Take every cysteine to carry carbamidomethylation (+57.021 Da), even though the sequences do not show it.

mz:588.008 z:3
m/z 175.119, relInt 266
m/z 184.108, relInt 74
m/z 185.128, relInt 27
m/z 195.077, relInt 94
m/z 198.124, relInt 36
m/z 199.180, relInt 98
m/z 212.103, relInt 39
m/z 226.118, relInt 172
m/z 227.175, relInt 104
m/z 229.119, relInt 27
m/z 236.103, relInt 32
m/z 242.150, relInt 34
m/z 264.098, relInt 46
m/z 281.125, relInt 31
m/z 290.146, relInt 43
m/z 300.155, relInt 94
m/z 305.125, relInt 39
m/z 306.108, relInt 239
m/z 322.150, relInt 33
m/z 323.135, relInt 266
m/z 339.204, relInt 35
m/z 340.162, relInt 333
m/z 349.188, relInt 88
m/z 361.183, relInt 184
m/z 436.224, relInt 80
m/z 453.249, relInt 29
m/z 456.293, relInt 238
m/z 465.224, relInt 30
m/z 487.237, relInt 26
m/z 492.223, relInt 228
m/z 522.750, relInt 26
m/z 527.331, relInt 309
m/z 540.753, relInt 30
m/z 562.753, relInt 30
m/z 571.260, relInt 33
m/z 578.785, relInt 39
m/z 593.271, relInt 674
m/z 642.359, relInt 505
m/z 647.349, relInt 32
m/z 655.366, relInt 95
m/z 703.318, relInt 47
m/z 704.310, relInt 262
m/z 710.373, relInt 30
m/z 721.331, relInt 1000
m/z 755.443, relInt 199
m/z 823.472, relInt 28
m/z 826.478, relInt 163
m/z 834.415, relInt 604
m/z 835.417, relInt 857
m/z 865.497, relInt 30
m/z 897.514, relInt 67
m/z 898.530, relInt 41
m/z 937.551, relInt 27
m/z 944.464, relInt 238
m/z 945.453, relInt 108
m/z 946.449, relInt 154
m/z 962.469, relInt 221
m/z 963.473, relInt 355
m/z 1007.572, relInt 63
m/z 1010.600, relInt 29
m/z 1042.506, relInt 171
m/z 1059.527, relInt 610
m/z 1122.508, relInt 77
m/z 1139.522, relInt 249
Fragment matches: 175.119 is y1 +R, 456.293 is y4 +PLA, 527.331 is y5 +A, 642.359 is y6 +D, 755.443 is y7 +L, 826.478 is y8 +A, 897.514 is y9 +A, 1010.600 is y10 +L, 227.175 is b2 +LL, 655.366 is b6, 865.497 is b8 +PL, 1007.572 is b10 +AA, 199.180 is a2, 300.155 is int(ALD)
First choice: LLALDEPLAALDAPLAR
Assignment confidence: secure
Modified residues: none
Formula: C80H136N20O24
Monoisotopic mass: 1761.0036 Da
Intensity explained: 22%
Backbone bonds with an ion: 10 of 16
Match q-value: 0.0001
Measured neutral mass: 1761.002 Da
Stretches of unproven order: A3-E6, P14-A16

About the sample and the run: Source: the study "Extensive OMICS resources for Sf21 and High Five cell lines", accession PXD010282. Species listed for the study: Spodoptera frugiperda and Trichoplusia ni. Sample conditions: strain: High Five; material: cells; extract: tryptic peptides, high pH reversed-phase prefractionated; method: MaxQuant Andromeda peak list, HCD FTMS. Proteins were cut into peptides with trypsin. Multiply charged fragments may be listed at their singly charged m/z, since the data were charge-deconvoluted.